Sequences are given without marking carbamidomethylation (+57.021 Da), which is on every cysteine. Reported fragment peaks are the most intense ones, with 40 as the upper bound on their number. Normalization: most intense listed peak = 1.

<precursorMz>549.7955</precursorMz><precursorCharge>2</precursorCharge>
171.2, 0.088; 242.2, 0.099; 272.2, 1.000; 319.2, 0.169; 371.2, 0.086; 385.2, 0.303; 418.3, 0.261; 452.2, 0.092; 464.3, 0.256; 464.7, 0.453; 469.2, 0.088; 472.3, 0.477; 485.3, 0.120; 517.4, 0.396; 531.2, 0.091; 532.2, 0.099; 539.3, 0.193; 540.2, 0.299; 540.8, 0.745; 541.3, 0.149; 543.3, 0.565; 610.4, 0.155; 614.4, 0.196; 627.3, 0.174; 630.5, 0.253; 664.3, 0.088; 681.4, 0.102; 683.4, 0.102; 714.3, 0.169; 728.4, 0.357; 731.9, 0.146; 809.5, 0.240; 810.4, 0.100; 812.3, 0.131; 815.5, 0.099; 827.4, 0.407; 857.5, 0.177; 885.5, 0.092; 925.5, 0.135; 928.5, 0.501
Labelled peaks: 272.2 (y2 +PR), 385.2 (y3 +L), 472.3 (y4 +S), 543.3 (y5 +A), 614.4 (y6 +A), 728.4 (y7 +N), 857.5 (y8 +E), 928.5 (y9 +A), 464.7 (y9++), 171.2 (b2 +AV), 242.2 (b3 +A), 371.2 (b4 +E), 485.3 (b5 +N), 627.3 (b7 +AA), 714.3 (b8 +S), 827.4 (b9 +L), 539.3 (b6-NH3), 809.5 (b9-H2O), 540.8 (precursor-H2O++)
Best match: AVAENAASLPR, probability 99%
Modified residues: none | Calculated monoisotopic mass: 1097.5829 Da | Backbone bonds with an ion: 8 of 10 | From protein: Activator of Hsp90 ATPase AHSA1-like N-terminal domain-containing protein (AB1Y20_022890, A0AB34JCA8) | Position in protein: 127-137 | Species: Prymnesium parvum | Observed mass: 1097.576 Da | Order taken from the database: A1-V2, P10-R11

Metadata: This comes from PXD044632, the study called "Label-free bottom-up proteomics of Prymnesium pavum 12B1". Source organism: Prymnesium parvum. Recorded for this sample: strain: 12B1; material: lyophilized cell pellet; extract: tryptic peptides (urea/SDS lysate). Proteolysis was carried out with trypsin. Mass spectrometer Orbitrap Fusion, fragmentation CID. Low-resolution MS/MS; allow 0.5 m/z on fragment masses.